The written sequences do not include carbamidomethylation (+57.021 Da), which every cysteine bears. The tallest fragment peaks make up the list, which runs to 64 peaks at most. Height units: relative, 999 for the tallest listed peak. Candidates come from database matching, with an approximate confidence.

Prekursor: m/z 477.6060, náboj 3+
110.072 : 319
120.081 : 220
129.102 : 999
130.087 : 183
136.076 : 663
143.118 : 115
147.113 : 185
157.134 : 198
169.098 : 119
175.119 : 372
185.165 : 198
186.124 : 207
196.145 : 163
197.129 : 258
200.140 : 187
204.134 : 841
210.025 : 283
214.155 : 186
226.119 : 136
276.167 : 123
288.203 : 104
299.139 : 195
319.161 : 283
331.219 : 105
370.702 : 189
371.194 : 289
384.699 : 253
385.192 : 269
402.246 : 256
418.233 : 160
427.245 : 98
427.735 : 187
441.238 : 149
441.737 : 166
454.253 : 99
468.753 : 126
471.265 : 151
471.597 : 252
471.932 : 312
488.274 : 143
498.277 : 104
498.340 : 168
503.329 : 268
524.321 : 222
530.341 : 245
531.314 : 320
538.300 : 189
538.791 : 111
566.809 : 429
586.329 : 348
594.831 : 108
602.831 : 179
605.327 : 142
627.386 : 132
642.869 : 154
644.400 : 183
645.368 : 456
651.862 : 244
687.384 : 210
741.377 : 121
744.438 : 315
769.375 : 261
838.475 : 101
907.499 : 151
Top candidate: KGIGPAYVDKVQR
Confidence: 90%
Source protein: Adenylosuccinate synthetase (purA, P65884) | Residues: 130-142 | Order not shown by the fragments: P5-A6, V11-Q12
Ions assigned: 175.119 = y1 | 402.246 = y3 | 530.341 = y4 | 645.368 = y5 | 744.438 = y6 | 907.499 = y7 | 454.253 = y7(2+) | 538.300 = y9(2+) | 566.809 = y10(2+) | 651.862 = y12(2+) | 186.124 = b2 | 524.321 = b6 | 687.384 = b7 | 169.098 = b2-NH3 | 471.932 = p-NH3(3+) | 226.119 = GPA internal | 136.076 = imm(Y)
Probable second peptide in the scan: QLVNHGHILVDGK [z=3] - 147.113 = y1 | 204.134 = y2 | 319.161 = y3 | 531.314 = y5 | 644.400 = y6 | 838.475 = y8

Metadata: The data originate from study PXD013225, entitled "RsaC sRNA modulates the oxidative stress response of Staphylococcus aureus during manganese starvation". The sample comes from Staphylococcus aureus. Protease used: trypsin.